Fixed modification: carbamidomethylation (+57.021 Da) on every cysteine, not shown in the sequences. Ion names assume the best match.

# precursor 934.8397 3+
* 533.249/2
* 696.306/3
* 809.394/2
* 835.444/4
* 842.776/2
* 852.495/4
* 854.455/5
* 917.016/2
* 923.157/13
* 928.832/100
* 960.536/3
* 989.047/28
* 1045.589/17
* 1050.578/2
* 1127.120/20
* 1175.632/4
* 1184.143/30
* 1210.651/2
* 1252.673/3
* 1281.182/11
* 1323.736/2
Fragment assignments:
* 533.25 = b5-NH3
* 696.31 = b6-NH3
* 809.39 = b7-NH3
* 852.50 = y16²⁺
* 854.46 = y24³⁺
* 917.02 = y17²⁺
* 928.83 = precursor-H2O³⁺
* 960.54 = y18²⁺
* 989.05 = y19²⁺
* 1045.59 = y20²⁺
* 1127.12 = y21²⁺
* 1175.63 = y22-NH3²⁺
* 1184.14 = y22²⁺
* 1210.65 = y12-NH3
* 1252.67 = y23²⁺
* 1281.18 = y24²⁺
* 1323.74 = y13-NH3
Sequences that fit:
- QLGHNYIGSEHLLLGLLREGEGVAAR [90%]
Measured neutral mass: 2801.497 Da

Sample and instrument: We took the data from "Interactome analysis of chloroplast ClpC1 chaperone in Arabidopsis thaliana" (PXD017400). Sampled organism(s): Arabidopsis thaliana. Digestion of the proteins employed trypsin. The measurements were made on Q Exactive.